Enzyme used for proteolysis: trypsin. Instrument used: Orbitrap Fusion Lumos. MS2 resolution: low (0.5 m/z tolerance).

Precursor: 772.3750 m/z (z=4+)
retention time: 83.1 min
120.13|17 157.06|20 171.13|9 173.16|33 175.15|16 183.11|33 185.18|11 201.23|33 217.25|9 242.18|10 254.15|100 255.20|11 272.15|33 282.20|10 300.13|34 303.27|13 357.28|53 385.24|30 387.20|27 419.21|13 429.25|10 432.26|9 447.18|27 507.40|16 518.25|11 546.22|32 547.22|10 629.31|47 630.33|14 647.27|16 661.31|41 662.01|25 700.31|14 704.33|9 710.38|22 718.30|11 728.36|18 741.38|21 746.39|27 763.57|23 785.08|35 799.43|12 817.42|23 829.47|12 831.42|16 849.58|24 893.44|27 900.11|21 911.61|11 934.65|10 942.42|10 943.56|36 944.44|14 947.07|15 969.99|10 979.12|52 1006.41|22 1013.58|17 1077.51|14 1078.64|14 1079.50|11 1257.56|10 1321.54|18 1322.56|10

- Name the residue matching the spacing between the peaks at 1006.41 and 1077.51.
  Taking the difference yields 71.10, in agreement with alanine (A), residue mass 71.04.

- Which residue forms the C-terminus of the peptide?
  It is arginine (R).

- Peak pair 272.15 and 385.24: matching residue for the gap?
  The separation is 113.09, consistent with leucine or isoleucine (L/I) at residue mass 113.08.

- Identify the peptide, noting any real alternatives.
  VTAIPSDFVTVASTESC[+57.0215]PFAIM[+15.9949]ANEEKR
Estimated probability: 99%
Other contenders: none

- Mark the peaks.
  120.13 immonium F, 157.06 y1-H2O, 173.16 a2, 175.15 y1, 183.11 b2-H2O, 201.23 b2, 254.15 b3-H2O, 272.15 b3, 303.27 y2, 357.28 a4, 385.24 b4, 432.26 y3, 447.18 y7++, 629.31 y16+++, 661.31 y11++, 728.36 y6-H2O, 741.38 y12++, 746.39 y6, 785.08 y13++, 831.42 b8, 849.58 y14++, 893.44 y7, 900.11 y15++, 943.56 y16++, 969.99 y17-H2O++, 979.12 y17++, 1006.41 y8, 1013.58 b10-H2O, 1077.51 y9, 1321.54 y11, 1322.56 y11 13C